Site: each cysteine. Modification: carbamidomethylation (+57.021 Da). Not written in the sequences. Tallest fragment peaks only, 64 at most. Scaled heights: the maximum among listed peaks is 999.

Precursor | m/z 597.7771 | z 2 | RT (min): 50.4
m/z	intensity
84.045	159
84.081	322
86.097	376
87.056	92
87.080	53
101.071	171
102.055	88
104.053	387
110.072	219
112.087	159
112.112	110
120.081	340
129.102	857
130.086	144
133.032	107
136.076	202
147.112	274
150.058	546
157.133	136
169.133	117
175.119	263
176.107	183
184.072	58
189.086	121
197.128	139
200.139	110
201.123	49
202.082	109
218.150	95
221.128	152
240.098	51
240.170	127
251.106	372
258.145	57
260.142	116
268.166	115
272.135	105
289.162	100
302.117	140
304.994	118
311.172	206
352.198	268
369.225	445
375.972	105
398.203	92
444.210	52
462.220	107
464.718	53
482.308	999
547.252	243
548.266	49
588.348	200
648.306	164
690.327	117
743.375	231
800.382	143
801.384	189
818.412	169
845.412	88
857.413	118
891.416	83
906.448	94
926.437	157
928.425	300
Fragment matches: 150.058 [y1], 251.106 [y2], 648.306 [y6], 260.142 [b2], 547.252 [b5], 743.375 [b7], 857.413 [b8], 926.437 [b9-H2O], 84.045 [imm(E-H2O)], 84.081 [imm(K-NH3)], 87.056 [imm(N)], 102.055 [imm(E)], 104.053 [imm(M)]
Putative peptide: MKGETPVNSTM, 99%
Modifications: none | Precursor error: -2.0 ppm | Bonds covered: 6 of 10 | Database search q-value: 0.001 | Species: Mus musculus

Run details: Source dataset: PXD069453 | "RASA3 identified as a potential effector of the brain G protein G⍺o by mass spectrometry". Sample organism: Mus musculus. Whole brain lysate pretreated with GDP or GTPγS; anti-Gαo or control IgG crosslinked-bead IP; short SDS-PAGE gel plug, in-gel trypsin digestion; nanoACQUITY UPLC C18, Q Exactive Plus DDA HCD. Recorded for this sample: material: whole brain lysate immunoprecipitate; treatment: anti-Gαo IP, GDP; dose: 100 µM nucleotide; extract: gel plug in-gel tryptic digest. Proteolysis was carried out with trypsin. Tandem mass spectra were obtained on Q Exactive Plus.